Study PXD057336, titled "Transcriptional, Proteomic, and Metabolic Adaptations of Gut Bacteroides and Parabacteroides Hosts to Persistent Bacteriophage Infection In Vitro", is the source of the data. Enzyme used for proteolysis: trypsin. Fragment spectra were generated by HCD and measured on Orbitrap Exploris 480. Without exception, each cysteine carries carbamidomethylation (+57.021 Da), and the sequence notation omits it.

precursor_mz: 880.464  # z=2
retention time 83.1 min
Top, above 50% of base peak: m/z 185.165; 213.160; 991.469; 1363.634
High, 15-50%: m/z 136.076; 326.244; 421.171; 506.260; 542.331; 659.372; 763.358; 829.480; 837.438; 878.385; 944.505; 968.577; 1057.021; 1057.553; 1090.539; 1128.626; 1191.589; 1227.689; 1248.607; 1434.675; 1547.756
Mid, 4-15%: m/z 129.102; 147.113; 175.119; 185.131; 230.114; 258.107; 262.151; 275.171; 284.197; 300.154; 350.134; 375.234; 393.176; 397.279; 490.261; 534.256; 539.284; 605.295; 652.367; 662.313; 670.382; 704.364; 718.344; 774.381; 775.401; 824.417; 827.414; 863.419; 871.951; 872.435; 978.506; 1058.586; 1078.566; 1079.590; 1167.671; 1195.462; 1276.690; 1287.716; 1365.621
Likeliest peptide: IVLADGTVLDTGDDISR (0.90)
Mods: none | Monoisotopic mass: 1758.9000 Da | Explained intensity: 54% | Cleavages seen: 15 of 16 | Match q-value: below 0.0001 | Measured neutral mass: 1758.913 Da | Stretches of unproven order: I1-V2
Ions assigned:
* 175.119 = y1
* 185.165 = a2
* 213.160 = b2
* 262.151 = y2
* 284.197 = int. VLA
* 300.154 = int. LAD
* 326.244 = b3
* 375.234 = y3
* 397.279 = b4
* 490.261 = y4
* 605.295 = y5
* 652.367 = b7-H2O
* 662.313 = y6
* 670.382 = b7
* 763.358 = y7
* 774.381 = y15++
* 871.951 = precursor-NH3++
* 878.385 = y8
* 991.469 = y9
* 1090.539 = y10
* 1191.589 = y11
* 1248.607 = y12
* 1363.634 = y13
* 1434.675 = y14
* 1547.756 = y15